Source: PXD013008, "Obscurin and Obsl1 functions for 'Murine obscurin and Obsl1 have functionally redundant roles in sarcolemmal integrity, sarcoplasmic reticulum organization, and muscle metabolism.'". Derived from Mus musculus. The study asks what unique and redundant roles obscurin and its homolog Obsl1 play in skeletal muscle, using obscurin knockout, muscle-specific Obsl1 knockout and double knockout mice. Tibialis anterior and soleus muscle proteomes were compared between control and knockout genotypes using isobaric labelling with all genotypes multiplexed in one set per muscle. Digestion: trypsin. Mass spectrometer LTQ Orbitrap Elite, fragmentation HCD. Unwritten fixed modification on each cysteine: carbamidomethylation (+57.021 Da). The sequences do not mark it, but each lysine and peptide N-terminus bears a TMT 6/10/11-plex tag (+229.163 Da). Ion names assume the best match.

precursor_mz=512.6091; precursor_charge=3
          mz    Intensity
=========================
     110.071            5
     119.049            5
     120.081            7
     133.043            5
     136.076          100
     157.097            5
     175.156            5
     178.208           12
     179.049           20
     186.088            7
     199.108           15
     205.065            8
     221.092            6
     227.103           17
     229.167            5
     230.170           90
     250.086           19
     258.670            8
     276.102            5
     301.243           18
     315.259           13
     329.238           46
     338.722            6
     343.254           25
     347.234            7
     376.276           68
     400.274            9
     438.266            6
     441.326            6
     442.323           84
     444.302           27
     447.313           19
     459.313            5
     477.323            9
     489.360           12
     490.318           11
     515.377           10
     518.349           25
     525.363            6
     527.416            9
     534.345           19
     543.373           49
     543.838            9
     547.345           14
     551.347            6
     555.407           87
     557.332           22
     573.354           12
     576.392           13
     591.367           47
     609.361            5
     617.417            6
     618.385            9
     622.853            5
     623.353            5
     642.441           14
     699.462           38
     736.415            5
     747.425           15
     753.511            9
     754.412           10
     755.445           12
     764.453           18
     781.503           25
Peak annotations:
intact tag	230.17
b3	543.37
b5	699.46
b2	444.30
b1	343.25
y1	179.05
y2	250.09
b4	642.44
a1	315.26
a3	515.38
b3-18	525.36
Imm-C(cam)	133.04
Assignment: ITVVGVGQVGM[Oxidation]AC
Reliability: 0.99
Mods: oxidation on M11
Elemental formula: C62[13C]4H115N16[15N]O20S2
Calculated mass: 1534.8050 Da
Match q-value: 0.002
Protein: L-lactate dehydrogenase B chain (Ldhb, P16125)
Precursor neutral mass: 1534.805 Da
Order not shown by the fragments: V6-M11